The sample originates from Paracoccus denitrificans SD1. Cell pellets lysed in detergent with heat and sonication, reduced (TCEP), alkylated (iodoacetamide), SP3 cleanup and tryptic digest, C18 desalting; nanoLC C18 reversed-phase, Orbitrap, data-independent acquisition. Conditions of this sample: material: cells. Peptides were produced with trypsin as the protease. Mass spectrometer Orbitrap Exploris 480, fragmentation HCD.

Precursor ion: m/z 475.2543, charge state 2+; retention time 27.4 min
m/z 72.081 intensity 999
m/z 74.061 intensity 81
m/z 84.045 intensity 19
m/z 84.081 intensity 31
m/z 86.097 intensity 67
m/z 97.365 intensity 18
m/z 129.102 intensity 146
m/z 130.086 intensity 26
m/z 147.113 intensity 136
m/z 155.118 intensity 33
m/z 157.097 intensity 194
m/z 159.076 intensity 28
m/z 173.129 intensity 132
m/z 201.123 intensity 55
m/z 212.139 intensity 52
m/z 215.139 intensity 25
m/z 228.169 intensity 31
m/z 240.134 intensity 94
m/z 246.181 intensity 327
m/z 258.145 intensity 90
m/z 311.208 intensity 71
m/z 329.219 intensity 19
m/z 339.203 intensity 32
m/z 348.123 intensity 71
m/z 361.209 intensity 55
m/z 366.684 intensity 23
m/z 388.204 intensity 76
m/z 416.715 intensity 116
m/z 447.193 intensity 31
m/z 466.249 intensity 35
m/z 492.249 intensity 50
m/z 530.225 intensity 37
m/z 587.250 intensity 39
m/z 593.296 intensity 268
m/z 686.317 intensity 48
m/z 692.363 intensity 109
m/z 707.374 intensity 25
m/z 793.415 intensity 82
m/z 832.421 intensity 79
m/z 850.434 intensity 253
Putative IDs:
* VGTVTMDVK (very strong, 99%)
Elemental formula: C40H72N10O14S
Mass error: -1.0 ppm
Cleavages seen: 8 of 8
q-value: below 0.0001
Observed mass: 948.494 Da
Stretches of unproven order: none
Peak assignments:
  147.113 y(1)
  246.181 y(2)
  361.209 y(3)
  492.249 y(4)
  593.296 y(5)
  692.363 y(6)
  793.415 y(7)
  850.434 y(8)
  157.097 b(2)
  258.145 b(3)
  130.086 y(1)-17
  228.169 y(2)-18
  388.204 y(7)-18^2+
  832.421 y(8)-18
  416.715 y(8)-18^2+
  240.134 b(3)-18
  339.203 b(4)-18
  686.317 b(7)-18
  129.102 a(2)
  466.249 precursor-18^2+
  159.076 internal GT
  173.129 internal TV-28
  201.123 internal TV
  348.123 internal TMD
  447.193 internal VTMD
  72.081 immonium V
  74.061 immonium T
  84.081 immonium K-17